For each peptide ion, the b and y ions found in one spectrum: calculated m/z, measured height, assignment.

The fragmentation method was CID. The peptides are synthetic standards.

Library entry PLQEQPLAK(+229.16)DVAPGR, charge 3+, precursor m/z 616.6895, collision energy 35
```text
(211.144 30) (b2+)
(329.193 70) (y3+)
(339.203 110) (b3+)
(400.230 100) (y4+)
(468.245 70) (b4+)
(486.295 80) (y7++)
(499.299 230) (y5+)
(521.814 110) (y8++)
(578.356 70) (y9++)
(596.304 490) (b5+)
(626.882 999) (y10++)
(675.385 120) (b10++)
(690.912 290) (y11++)
(693.357 10) (b6+)
(724.919 50) (b11++)
(755.433 490) (y12++)
(760.438 70) (b12++)
(806.441 20) (b7+)
(819.462 519) (y13++)
(837.475 50) (b14++)
(876.004 60) (y14++)
(877.478 30) (b8+)
```

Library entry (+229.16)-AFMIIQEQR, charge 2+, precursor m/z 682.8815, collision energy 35
```text
(301.207 350) (b1+)
(303.178 619) (y2+)
(337.185 30) (y5++)
(393.727 30) (y6++)
(432.220 70) (y3+)
(448.276 350) (b2+)
(459.247 10) (y7++)
(532.781 40) (y8++)
(560.279 310) (y4+)
(579.316 599) (b3+)
(673.363 979) (y5+)
(692.400 589) (b4+)
(786.447 300) (y6+)
(805.484 799) (b5+)
(917.487 500) (y7+)
(933.543 430) (b6+)
(1062.586 999) (b7+)
(1064.556 480) (y8+)
(1190.644 280) (b8+)
```

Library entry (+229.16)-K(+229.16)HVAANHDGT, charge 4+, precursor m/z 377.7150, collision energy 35
```text
(120.066 10) (y1+)
(177.087 10) (y2+)
(242.167 90) (b2+++)
(275.190 250) (b3+++)
(294.218 20) (b1++)
(298.869 400) (b4+++)
(307.630 10) (y6++)
(322.548 50) (b5+++)
(360.562 30) (b6+++)
(362.747 999) (b2++)
(392.683 40) (y8++)
(406.249 90) (b7+++)
(412.281 250) (b3++)
(429.173 10) (y4+)
(444.591 270) (b8+++)
(447.800 40) (b4++)
(463.598 280) (b9+++)
(483.318 20) (b5++)
(540.340 120) (b6++)
(543.216 40) (y5+)
(614.253 180) (y6+)
(685.290 70) (y7+)
```

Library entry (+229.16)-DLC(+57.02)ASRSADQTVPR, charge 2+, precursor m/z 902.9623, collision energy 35
```text
(272.172 20) (y2+)
(345.197 20) (b1+)
(472.288 10) (y4+)
(600.346 659) (y5+)
(603.293 40) (b9++)
(618.312 10) (b3+)
(674.325 10) (y12++)
(689.349 20) (b4+)
(715.373 20) (y6+)
(717.846 20) (b11++)
(730.867 999) (y13++)
(767.380 60) (b12++)
(786.410 20) (y7+)
(815.906 40) (b13++)
(873.442 140) (y8+)
(932.482 20) (b6+)
(1090.551 10) (b8+)
(1187.613 40) (y11+)
(1205.578 619) (b9+)
(1434.684 10) (b11+)
(1533.753 50) (b12+)
```

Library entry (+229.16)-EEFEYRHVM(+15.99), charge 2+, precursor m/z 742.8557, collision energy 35
```text
(265.122 20) (y2+)
(359.213 100) (b1+)
(402.181 90) (y3+)
(488.255 180) (b2+)
(542.269 160) (b6++)
(558.282 20) (y4+)
(610.799 230) (b7++)
(635.324 90) (b3+)
(660.333 999) (b8++)
(721.345 370) (y5+)
(764.366 569) (b4+)
(850.388 40) (y6+)
(927.430 60) (b5+)
(997.456 140) (y7+)
(1083.531 160) (b6+)
(1126.499 90) (y8+)
(1220.590 30) (b7+)
```